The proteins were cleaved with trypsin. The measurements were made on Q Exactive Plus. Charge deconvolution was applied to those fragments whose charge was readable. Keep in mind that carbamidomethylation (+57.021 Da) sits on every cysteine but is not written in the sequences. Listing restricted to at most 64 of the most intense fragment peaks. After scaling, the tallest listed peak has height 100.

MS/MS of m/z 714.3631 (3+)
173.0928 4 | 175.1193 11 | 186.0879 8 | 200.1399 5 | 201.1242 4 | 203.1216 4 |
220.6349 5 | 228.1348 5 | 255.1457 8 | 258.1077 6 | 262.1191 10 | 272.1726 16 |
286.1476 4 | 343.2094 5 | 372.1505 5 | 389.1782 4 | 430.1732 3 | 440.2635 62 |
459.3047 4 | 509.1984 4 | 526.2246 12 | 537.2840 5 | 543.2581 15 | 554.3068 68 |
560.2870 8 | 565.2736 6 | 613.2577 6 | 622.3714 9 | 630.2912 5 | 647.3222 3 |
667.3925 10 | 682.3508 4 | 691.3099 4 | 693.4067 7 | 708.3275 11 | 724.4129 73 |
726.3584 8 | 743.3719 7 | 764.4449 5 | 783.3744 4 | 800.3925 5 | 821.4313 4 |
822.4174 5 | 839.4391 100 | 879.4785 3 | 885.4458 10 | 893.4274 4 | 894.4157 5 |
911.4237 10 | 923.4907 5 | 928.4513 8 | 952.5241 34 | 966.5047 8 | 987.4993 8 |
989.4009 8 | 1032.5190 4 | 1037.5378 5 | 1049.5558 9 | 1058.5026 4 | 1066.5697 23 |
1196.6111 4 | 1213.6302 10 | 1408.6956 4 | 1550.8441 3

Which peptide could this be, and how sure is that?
{"AADNK[Carbamyl]SLGQFNLDGINPAPR": "90%"}

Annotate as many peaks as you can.
y1 = 175.1193 | int GQ = 186.0879 | int NL-28 = 200.1399 | int SL = 201.1242 | y4^2 = 220.6349 | int NL = 228.1348 | y2-17 = 255.1457 | b3 = 258.1077 | int FN = 262.1191 | y2 = 272.1726 | y3 = 343.2094 | b4 = 372.1505 | y4 = 440.2635 | b5-17 = 526.2246 | y5-17 = 537.2840 | b5 = 543.2581 | y5 = 554.3068 | b6-17 = 613.2577 | b6 = 630.2912 | y6 = 667.3925 | y7 = 724.4129 | b7 = 743.3719 | b8 = 800.3925 | y8-18 = 821.4313 | y8-17 = 822.4174 | y8 = 839.4391 | b9-17 = 911.4237 | b9 = 928.4513 | y9 = 952.5241 | b10-17 = 1058.5026 | y10 = 1066.5697 | y11-17 = 1196.6111 | y11 = 1213.6302

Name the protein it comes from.
Chaperone protein DnaK (dnaK, A0A156Q0I9), residues 448 to 467.